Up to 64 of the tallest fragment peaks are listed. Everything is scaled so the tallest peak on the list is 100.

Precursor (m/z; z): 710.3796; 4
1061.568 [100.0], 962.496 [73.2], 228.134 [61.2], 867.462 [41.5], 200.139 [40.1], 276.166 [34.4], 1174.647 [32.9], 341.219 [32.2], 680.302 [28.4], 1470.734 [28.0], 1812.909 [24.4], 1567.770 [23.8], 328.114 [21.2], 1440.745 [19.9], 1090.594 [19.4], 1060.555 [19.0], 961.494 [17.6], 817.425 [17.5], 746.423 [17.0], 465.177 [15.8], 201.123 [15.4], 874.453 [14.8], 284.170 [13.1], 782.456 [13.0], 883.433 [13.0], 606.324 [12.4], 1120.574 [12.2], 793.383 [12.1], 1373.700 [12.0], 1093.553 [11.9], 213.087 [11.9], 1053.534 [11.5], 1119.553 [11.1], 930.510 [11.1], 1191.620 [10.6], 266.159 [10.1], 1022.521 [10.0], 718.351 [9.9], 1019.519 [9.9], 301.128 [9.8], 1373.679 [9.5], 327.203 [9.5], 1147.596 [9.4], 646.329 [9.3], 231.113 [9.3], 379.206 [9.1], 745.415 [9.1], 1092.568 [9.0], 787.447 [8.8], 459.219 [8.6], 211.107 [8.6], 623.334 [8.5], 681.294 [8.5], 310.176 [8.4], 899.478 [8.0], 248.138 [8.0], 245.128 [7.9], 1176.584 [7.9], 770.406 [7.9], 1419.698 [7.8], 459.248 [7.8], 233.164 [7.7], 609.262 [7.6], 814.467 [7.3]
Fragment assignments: y2 = 284.170; y7 = 782.456; b13 = 1440.745; b14²⁺ = 770.406; b17 = 1812.909; y2-H2O = 266.159; b21-H2O²⁺ = 1120.574
Candidate: TKEEVHKELFAAGVTGDMLNSLALHK
Match confidence: 60%
Other contenders: -

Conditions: Taxonomy: Schistosoma mansoni. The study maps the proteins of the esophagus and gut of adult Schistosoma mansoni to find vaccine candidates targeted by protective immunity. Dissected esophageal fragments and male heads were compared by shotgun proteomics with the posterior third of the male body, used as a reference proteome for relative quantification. The digesting enzyme was trypsin.